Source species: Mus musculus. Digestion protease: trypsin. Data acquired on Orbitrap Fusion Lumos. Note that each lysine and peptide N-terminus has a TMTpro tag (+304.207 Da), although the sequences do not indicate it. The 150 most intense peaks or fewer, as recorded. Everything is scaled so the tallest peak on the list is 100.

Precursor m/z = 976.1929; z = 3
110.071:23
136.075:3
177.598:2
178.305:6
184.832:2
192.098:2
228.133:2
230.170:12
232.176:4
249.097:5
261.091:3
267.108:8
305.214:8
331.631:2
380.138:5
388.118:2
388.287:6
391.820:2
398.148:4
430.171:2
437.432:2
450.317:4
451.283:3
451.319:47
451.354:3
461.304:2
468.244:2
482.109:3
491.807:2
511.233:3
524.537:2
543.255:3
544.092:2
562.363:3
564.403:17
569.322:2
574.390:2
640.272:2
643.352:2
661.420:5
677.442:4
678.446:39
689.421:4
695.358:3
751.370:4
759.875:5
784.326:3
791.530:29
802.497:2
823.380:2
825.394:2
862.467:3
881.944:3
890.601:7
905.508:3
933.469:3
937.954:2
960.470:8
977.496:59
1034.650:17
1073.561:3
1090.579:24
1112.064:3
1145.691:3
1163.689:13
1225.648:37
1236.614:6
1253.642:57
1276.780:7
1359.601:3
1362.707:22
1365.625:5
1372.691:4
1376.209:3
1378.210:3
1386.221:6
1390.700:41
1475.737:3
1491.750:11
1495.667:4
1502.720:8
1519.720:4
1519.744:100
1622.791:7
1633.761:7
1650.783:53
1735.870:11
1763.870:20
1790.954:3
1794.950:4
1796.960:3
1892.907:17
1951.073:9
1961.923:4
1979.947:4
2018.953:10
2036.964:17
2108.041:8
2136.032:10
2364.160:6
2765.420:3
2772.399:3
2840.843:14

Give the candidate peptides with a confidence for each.
TREGNDLYHEMIESGVINLK (confidence 0.99)

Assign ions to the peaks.
- b10, 1519.744
- b8, 1253.642
- b11, 1650.783
- y1, 451.319
- b9, 1390.700
- y3, 678.446
- a8, 1225.648
- y4, 791.530
- b7, 1090.579
- immonium H, 110.071
- a9, 1362.707
- b12, 1763.870
- y2, 564.403
- b15, 2036.964
- b13, 1892.907
- y7, 1034.650
- y8, 1163.689
- a10, 1491.750
- a12, 1735.870
- b15-H2O, 2018.953
- b16, 2136.032
- a16, 2108.041
- intact tag, 305.214
- int. HE, 267.108
- b6-NH3, 960.470
- b10-NH3, 1502.720
- a11, 1622.791
- y9, 1276.780
- y5, 890.601
- b11-NH3, 1633.761
- b8-NH3, 1236.614
- int. HE-H2O, 249.097
- y3-NH3, 661.420
- int. HEM-H2O, 380.138
- b14, 1979.947
- b14-H2O, 1961.923
- b9-H2O, 1372.691
- int. HEM, 398.148
- b10-H2O 2+, 751.370
- int. LYHE, 543.255
- int. HEMI, 511.233
- b7-NH3, 1073.561
- b5, 862.467
- y8-H2O, 1145.691
- b2, 562.363
- int. EM, 261.091
- immonium Y, 136.075
- b13-H2O 2+, 937.954
- int. IN, 228.133
- int. YHE, 430.171

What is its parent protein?
ATP synthase F(1) complex catalytic subunit beta, mitochondrial (Atp5f1b, P56480), residues 240 to 259.

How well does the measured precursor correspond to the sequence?
The mass error is +1.8 ppm, as the calculated m/z is 976.1911.

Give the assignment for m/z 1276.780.
What appears at m/z 1276.780 is y9, namely the last 9 residues (IESGVINLK), charge 1+.

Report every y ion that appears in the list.
y1, y2, y3, y4, y5, y7, y8 and y9.